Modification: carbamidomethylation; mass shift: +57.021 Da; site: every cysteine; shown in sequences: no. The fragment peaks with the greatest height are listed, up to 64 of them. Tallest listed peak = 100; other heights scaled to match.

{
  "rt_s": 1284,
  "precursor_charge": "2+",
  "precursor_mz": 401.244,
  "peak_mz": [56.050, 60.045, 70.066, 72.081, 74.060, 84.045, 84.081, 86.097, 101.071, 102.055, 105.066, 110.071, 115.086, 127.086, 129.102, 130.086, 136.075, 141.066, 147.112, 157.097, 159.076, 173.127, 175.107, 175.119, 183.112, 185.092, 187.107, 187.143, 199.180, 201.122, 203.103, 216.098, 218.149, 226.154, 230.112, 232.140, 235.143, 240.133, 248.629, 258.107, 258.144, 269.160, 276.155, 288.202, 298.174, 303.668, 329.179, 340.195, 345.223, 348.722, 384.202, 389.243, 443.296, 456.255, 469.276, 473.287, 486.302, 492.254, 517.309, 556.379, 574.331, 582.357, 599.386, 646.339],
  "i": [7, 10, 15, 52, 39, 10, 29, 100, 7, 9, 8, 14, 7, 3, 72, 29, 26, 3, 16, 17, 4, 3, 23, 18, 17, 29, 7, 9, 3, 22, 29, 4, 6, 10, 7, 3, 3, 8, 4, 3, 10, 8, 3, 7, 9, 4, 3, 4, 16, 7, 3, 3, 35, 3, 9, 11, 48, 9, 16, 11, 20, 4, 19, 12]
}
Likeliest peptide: TTLPK[+43.0058]AK 90%
PTMs: carbamylation on K5
Calculated monoisotopic mass: 800.4756 Da
Backbone bonds with an ion: 4 of 6
Measured neutral mass: 800.473 Da
Ions assigned: y(1) +K at 147.11; y(2) +A at 218.15; y(4) +PK[+43.0058] at 486.30; y(5) +L at 599.39; b(2) +TT at 203.10; y(1)-H2O at 129.10; y(1)-NH3 at 130.09; y(2)-NH3 at 201.12; y(4)-NH3 at 469.28; y(4)-NH3++ at 235.14; y(5)-NH3 at 582.36; b(2)-H2O at 185.09; b(3)-H2O at 298.17; a(1) at 74.06; a(2) at 175.11; internal PK[+43.0058] at 269.16; internal PK[+43.0058]A at 340.20; imm P at 70.07; imm K-NH3 at 84.08; imm L/I at 86.10

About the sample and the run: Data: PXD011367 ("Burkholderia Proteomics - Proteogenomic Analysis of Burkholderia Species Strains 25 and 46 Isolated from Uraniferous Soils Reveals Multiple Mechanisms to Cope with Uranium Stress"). This one is from Burkholderia sp. H5.7(2011). Experimental condition: strain: SRS-46; genome: SAMN08567954; material: cells; treatment: untreated (no uranium); dose: 0 µM uranium; time: 1 day; medium: 4 M medium with 0.04% yeast extract. Proteolysis: trypsin. Instrument = Q Exactive.